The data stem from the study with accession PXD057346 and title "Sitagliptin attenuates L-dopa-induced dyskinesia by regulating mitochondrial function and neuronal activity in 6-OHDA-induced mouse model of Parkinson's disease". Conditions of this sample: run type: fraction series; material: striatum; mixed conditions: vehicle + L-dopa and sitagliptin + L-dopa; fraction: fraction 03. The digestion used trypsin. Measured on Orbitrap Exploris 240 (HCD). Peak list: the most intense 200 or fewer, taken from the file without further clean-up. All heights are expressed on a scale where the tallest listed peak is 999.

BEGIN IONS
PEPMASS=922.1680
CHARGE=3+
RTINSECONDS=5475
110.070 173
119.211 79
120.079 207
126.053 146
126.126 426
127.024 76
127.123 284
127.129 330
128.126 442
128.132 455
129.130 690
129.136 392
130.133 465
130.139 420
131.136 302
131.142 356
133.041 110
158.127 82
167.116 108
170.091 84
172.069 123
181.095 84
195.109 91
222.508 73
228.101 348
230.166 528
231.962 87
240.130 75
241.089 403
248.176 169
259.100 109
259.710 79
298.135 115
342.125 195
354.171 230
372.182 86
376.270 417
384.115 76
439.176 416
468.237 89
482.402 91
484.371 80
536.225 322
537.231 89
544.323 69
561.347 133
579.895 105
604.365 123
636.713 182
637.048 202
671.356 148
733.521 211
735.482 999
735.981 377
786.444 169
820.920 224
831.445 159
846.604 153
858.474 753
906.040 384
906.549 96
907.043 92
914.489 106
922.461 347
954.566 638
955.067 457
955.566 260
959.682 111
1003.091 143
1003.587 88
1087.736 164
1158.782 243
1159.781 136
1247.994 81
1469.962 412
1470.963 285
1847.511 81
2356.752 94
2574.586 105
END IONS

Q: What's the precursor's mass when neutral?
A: Multiplying (m/z − 1.00728) by 3 gives a neutral mass of 2763.482 Da.

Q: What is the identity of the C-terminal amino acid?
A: K, that is, lysine.

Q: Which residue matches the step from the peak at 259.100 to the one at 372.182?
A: That is a gap of 113.082, so it matches leucine or isoleucine (L/I) (residue mass 113.084).

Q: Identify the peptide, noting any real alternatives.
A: NGSLLDC(cam)PPPEDPTIAQLLK(tmt)K(tmt)
Confidence in the match: firm, 99%

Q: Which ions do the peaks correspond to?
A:
reporter ion: 126.126
reporter ion: 127.123
reporter ion: 127.129
reporter ion: 128.126
reporter ion: 128.132
reporter ion: 129.130
reporter ion: 129.136
reporter ion: 130.133
reporter ion: 130.139
reporter ion: 131.136
reporter ion: 131.142
C(cam) immonium: 133.041
internal PP-CO: 167.116
b2: 172.069
internal PP: 195.109
cleaved tag: 230.166
b3-H2O: 241.089
b3: 259.100
internal PED: 342.125
b4-H2O: 354.171
b4: 372.182
y1: 376.270
internal PPED: 439.176
b5-NH3: 468.237
internal PPPED: 536.225
internal PPPED 13C: 537.231
y6++: 579.895
y2: 733.521
y9++: 735.482
y9++ 13C: 735.981
y3: 846.604
y12++: 906.040
y12++ 13C: 906.549
y12++ 13C2: 907.043
y13++: 954.566
y13++ 13C: 955.067
y13++ 13C2: 955.566
y4: 959.682
y14++: 1003.091
y14++ 13C: 1003.587
y5: 1087.736
y6: 1158.782
y6 13C: 1159.781
y9: 1469.962
y9 13C: 1470.963

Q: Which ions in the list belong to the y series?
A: y1, y2, y3, y4, y5, y6, y9, y12, y13 and y14.

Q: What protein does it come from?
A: Phosphoinositide 3-kinase regulatory subunit 4 (Pik3r4, Q8VD65), residues 753 to 773.

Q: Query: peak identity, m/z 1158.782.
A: The peak at m/z 1158.782 is the ion y6, which here means the last 6 residues (AQLLKK), charge 1+.

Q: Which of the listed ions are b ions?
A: b2, b3 and b4.